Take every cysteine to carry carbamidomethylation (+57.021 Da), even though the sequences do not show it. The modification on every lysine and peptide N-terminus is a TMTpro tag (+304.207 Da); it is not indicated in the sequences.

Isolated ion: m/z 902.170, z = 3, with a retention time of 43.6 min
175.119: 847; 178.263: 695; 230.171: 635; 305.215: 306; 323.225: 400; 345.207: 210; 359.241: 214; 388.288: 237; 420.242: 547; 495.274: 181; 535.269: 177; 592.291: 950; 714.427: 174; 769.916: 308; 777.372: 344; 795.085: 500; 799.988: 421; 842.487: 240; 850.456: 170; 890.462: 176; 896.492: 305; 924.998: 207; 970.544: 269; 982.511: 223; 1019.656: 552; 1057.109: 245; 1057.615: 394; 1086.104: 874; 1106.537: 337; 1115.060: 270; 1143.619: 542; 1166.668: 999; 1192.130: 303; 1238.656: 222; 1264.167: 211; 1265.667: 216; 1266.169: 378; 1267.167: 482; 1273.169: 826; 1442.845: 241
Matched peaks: y1 (175.119); y6 (714.427); y7 (842.487); y8 (970.544); y10 (1166.668); y11++ (799.988); y16++ (1057.109); b1 (420.242); b3 (592.291); b5 (777.372); b6 (890.462); b8 (1106.537); b9++ (769.916); prec-NH3+++ (896.492); cleaved tag (305.215); y16++ 13C (1057.615)
First choice: DGN[+0.9840]GQITDKPVQQAQVQIR
Certainty: high, 98%
Molecular formula: C103[13C]14H196N30[15N]4O38 | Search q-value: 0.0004 | Species: Mus musculus | Order taken from the database: G2-N3, G4-Q5, T7-D8, P10-V11, A14-I18

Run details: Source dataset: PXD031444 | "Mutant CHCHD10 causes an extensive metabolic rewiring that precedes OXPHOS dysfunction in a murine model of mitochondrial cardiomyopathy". The sample derives from Mus musculus. Experimental condition: material: heart. Proteins were proteolysed with trypsin. Mass spectrometer: Orbitrap Fusion Lumos. Fragmentation method: HCD.